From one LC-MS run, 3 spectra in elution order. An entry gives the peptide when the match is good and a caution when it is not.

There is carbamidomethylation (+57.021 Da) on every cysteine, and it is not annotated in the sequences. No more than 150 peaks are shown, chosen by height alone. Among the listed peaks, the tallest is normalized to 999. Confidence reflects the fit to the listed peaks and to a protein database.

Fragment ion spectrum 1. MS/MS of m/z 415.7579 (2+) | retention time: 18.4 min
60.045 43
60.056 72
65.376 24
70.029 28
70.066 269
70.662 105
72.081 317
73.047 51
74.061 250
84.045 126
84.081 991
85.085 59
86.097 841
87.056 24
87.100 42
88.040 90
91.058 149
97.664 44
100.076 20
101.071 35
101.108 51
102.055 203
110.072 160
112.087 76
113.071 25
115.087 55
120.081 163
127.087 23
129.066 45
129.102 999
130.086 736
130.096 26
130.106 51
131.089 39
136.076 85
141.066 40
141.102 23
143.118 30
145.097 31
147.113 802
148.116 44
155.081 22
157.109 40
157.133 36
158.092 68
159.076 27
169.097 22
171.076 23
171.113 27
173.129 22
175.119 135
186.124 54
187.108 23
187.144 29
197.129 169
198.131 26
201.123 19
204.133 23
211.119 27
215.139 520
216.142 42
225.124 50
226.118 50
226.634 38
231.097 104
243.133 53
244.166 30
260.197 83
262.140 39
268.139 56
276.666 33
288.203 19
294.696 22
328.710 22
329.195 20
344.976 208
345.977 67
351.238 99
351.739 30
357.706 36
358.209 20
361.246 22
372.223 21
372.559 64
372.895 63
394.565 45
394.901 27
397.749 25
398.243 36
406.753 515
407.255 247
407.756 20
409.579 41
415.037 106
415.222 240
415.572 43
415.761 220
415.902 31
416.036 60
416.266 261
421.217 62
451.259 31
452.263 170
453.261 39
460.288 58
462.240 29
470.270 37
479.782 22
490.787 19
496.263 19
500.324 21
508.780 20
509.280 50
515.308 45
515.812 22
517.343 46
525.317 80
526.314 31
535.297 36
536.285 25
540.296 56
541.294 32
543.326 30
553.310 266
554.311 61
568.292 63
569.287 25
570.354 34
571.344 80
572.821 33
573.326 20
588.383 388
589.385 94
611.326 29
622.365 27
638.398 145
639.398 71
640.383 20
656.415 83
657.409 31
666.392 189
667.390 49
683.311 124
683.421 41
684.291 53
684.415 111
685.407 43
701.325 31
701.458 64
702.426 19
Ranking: no peptide assigned

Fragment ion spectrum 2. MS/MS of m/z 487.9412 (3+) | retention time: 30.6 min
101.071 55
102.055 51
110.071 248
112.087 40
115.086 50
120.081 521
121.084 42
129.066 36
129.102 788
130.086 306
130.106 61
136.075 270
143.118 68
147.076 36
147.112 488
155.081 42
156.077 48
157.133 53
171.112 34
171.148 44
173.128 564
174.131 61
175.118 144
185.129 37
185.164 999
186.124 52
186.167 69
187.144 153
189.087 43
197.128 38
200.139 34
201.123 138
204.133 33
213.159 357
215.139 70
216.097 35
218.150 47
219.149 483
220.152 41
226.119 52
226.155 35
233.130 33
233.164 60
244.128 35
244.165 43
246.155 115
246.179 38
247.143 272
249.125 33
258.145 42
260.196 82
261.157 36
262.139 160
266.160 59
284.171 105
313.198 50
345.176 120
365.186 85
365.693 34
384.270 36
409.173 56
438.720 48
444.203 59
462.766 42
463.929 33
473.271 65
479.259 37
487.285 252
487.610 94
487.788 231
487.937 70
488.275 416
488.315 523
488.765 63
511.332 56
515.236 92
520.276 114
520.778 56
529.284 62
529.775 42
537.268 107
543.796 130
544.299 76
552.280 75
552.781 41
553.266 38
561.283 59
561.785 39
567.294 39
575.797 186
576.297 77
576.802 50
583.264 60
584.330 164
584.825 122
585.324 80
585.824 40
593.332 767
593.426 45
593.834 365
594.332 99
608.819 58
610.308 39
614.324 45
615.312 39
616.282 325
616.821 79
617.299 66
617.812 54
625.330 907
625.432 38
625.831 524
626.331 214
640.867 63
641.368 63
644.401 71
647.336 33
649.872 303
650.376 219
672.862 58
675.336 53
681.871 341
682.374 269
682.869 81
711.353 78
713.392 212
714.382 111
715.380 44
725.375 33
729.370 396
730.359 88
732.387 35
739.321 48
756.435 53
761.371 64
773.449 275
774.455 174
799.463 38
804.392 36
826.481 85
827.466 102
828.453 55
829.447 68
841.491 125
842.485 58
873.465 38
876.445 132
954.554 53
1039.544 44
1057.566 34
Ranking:
* VLVGRVVSDKM(ox)DK - 0.98
Matched peaks:
112.087  Imm-R-NH3
129.102  y1-H2O
130.086  y1-NH3
130.106  y1-H2O 13C
147.112  y1
185.164  a2
186.167  a2 13C
213.159  b2
244.128  y2-H2O
262.139  y2
313.198  internal-VGR
345.176  y3-CH4SO
409.173  y3
473.271  y4-CH4SO
487.937  prec+++
537.268  y4
543.796  y10-CH4SO++
544.299  y10-CH4SO++ 13C
575.797  y10++
576.297  y10++ 13C
576.802  y10++ 13C2
593.332  y11-CH4SO++
593.834  y11-CH4SO++ 13C
594.332  y11-CH4SO++ 13C2
616.821  y11-NH3++
625.330  y11++
625.831  y11++ 13C
626.331  y11++ 13C2
649.872  y12-CH4SO++
650.376  y12-CH4SO++ 13C
672.862  y12-H2O++
681.871  y12++
682.374  y12++ 13C
739.321  y6
873.465  y8-CH4SO

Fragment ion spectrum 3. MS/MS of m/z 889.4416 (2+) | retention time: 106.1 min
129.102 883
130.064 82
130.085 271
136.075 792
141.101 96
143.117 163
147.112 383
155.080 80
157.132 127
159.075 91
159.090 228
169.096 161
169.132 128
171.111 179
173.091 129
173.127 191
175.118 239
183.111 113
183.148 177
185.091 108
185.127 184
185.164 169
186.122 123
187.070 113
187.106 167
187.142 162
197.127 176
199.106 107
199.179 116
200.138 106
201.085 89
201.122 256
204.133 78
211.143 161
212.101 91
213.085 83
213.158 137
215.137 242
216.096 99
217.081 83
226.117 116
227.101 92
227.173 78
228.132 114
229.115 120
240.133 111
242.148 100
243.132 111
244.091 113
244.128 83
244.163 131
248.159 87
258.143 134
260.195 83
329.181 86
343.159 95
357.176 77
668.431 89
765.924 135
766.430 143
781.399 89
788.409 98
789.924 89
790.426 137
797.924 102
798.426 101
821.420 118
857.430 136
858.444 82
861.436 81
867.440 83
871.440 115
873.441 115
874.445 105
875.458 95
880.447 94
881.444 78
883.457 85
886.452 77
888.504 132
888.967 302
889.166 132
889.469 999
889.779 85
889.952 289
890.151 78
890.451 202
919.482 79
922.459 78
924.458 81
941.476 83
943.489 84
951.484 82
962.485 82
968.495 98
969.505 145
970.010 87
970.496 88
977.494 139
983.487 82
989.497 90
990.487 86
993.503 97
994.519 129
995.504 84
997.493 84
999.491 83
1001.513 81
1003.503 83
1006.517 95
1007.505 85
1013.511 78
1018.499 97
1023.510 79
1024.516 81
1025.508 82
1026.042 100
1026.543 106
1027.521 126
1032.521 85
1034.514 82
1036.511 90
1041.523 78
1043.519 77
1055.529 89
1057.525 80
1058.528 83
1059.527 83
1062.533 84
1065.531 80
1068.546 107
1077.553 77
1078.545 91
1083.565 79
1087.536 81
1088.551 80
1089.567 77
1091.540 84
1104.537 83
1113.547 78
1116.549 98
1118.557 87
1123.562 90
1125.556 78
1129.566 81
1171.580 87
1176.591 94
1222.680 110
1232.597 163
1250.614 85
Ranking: not identified

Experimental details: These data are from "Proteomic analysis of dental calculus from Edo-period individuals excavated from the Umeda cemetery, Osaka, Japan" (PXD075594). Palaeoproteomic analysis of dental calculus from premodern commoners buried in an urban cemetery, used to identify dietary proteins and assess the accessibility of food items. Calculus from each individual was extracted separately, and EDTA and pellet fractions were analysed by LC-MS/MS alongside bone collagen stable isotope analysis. Calculus (<10 mg) decalcified with EDTA (Tryps-IN protocol); EDTA supernatant and washed pellet fractions digested with trypsin and Lys-C, C18 StageTip cleanup; LC-MS/MS on Orbitrap Q Exactive Plus. The sample: organism: Homo sapiens; material: dental calculus (archaeological). The proteins had been digested by trypsin. Peptides were fragmented with HCD and the spectra were recorded on Q Exactive Plus.